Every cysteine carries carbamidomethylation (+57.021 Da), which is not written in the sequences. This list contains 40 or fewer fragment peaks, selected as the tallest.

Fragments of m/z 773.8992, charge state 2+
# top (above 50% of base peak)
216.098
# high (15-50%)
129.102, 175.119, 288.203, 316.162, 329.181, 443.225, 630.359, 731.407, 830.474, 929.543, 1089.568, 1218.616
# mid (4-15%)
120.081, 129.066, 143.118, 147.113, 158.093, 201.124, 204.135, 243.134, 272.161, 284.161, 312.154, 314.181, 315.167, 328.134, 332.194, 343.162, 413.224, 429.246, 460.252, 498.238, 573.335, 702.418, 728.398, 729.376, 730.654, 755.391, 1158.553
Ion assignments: {"y1-H2O": 129.10, "y1": 147.11, "VT internal": 201.12, "y2": 204.14, "b2": 216.10, "LE internal": 243.13, "TGL internal": 272.16, "b3-NH3": 312.15, "y3-H2O": 314.18, "y3-NH3": 315.17, "b3": 329.18, "y3": 332.19, "y4-NH3": 443.23, "y4": 460.25, "y5": 573.34, "y6": 630.36, "y7": 731.41, "y8": 830.47, "y9": 929.54, "y10": 1089.57, "y11": 1218.62}
Possible sequences: {"TNLECVVTGLQQGK": 0.99}
Modified residues: only the fixed ones; Monoisotopic mass: 1545.7821 Da; Precursor error: +1.1 ppm; Explained intensity: 60%; Cleavages seen: 12 of 13; Taxon: Homo sapiens; Residues the ladder does not order: T1-N2

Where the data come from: Taxonomy: Homo sapiens. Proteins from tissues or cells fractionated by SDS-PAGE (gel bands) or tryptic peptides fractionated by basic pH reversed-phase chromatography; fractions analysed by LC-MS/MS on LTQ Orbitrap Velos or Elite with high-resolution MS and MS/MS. Sample details: clinical group: histologically normal; time: adult; material: heart; extract: basic reversed-phase peptide fractionation; method: basic reversed-phase fractionation, LTQ Orbitrap Elite; fraction: 22. The technique used to fragment the peptides was HCD.